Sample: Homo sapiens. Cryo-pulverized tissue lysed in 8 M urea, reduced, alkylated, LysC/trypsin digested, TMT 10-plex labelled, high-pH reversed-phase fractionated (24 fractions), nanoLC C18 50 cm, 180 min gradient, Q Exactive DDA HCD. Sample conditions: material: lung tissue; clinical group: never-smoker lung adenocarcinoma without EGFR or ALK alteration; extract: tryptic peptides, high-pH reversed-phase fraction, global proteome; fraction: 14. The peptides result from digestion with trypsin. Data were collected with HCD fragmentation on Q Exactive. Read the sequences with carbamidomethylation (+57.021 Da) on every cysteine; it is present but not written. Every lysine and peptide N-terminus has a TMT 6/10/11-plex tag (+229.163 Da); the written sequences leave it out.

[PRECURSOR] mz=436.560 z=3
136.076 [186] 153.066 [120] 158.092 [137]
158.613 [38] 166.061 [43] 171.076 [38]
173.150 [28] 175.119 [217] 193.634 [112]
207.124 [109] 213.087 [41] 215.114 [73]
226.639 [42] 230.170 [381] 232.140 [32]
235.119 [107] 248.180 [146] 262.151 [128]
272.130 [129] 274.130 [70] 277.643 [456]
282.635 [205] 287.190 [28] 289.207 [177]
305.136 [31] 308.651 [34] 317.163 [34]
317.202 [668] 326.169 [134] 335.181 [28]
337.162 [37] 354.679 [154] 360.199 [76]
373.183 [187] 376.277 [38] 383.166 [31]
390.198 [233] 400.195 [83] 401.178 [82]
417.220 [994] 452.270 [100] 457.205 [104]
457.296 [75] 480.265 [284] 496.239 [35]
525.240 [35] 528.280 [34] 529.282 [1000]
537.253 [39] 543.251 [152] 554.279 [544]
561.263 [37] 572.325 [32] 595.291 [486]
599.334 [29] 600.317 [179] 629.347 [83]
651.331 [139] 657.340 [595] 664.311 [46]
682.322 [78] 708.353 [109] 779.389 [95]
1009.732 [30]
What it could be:
  SPDAGPHGQGR: 0.99
Modifications: only the fixed ones; Chemical formula: C51[13C]4H87N18[15N]O18; Monoisotopic mass: 1306.6581 Da; Explained intensity: 68%; Measured neutral mass: 1306.658 Da
Matched peaks:
y1-NH3 158.092
y1 175.119
int. PH-CO 207.124
int. PD 213.087
y2-NH3 215.114
tag ion 230.170
y2 232.140
int. PH 235.119
y5++ 277.643
a1 289.207
b1 317.202
y6++ 326.169
y7++ 354.679
y3 360.199
y8++ 390.198
y4-NH3 400.195
y4 417.220
y10++ 496.239
b3 529.282
y5-NH3 537.253
y5 554.279
a4 572.325
b4 600.317
a5 629.347
y6 651.331
b5 657.340
y7 708.353
y8 779.389